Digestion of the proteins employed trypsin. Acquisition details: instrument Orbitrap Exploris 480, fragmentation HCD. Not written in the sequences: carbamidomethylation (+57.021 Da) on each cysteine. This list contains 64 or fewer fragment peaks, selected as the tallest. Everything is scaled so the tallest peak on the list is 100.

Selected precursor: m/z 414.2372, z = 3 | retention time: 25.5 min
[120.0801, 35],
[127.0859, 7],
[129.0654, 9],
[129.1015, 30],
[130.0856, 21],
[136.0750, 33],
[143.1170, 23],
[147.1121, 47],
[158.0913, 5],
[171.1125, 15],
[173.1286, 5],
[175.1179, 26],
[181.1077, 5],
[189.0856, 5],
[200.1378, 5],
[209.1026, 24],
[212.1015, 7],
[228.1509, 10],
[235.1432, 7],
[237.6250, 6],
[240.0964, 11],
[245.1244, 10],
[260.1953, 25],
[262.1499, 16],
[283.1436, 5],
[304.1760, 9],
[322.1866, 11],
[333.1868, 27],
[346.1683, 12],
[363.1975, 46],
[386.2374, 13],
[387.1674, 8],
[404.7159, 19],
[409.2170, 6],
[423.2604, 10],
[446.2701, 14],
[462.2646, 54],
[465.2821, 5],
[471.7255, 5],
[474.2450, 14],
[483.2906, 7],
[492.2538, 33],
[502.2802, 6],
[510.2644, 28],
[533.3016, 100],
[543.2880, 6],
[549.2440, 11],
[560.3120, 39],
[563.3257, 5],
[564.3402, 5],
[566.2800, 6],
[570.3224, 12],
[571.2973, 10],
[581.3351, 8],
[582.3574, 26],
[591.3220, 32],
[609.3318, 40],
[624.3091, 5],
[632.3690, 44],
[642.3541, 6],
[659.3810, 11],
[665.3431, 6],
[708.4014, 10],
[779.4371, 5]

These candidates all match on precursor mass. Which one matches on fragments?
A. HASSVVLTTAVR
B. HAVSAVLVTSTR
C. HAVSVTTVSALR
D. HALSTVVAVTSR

(D)
The number of matched b and y ions is 3 for A, 4 for B, 3 for C and 13 for D.

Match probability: 0.99
Assigned peaks: 143.12 = internal-VA-CO; 158.09 = y1-NH3; 171.11 = internal-VA; 175.12 = y1; 181.11 = a2; 189.09 = internal-ST; 209.10 = b2; 245.12 = y2-NH3; 262.15 = y2; 304.18 = b3-H2O; 322.19 = b3; 346.17 = y3-NH3; 363.20 = y3; 409.22 = b4; 462.26 = y4; 492.25 = b5-H2O; 510.26 = b5; 533.30 = y5; 581.34 = a6; 591.32 = b6-H2O; 609.33 = b6; 632.37 = y6; 708.40 = b7; 779.44 = b8